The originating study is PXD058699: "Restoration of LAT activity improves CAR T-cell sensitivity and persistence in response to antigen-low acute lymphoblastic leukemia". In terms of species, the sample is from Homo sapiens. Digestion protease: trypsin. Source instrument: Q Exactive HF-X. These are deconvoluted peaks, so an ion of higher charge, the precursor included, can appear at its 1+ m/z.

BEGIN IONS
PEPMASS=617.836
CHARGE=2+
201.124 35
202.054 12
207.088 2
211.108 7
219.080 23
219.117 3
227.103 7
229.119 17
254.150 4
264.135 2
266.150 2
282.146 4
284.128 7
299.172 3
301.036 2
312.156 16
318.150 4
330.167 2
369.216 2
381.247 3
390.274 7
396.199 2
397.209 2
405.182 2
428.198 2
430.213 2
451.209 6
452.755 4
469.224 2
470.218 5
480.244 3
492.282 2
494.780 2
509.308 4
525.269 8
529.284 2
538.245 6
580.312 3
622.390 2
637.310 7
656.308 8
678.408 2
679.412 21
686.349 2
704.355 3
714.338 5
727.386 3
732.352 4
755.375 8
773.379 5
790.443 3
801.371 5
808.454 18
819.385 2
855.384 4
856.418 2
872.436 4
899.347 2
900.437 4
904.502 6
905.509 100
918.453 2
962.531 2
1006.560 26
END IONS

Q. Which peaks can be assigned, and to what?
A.
905.51  y8+
201.12  a2+
1006.56  y9+
679.41  y6+
808.45  y7+
229.12  b2+
312.16  b3-H2O+
525.27  internal PEGLQ
656.31  internal PEGLQM
211.11  b2-H2O+
227.10  internal PE
509.31  y4+
381.25  y3+
299.17  internal GLQ
790.44  y7-H2O+
330.17  b3+
492.28  y4-NH3+
397.21  internal PEGL
622.39  y5+
430.21  internal GLQM
494.78  y9-H2O++

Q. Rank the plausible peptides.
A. EVTPEGLQMVK[+4.0251]
Confidence: confident, 99%

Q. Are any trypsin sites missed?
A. The peptide contains none.

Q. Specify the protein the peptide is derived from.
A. Bifunctional phosphoribosylaminoimidazole carboxylase/phosphoribosylaminoimidazole succinocarboxamide synthetase (PAICS, P22234), residues 236 to 246.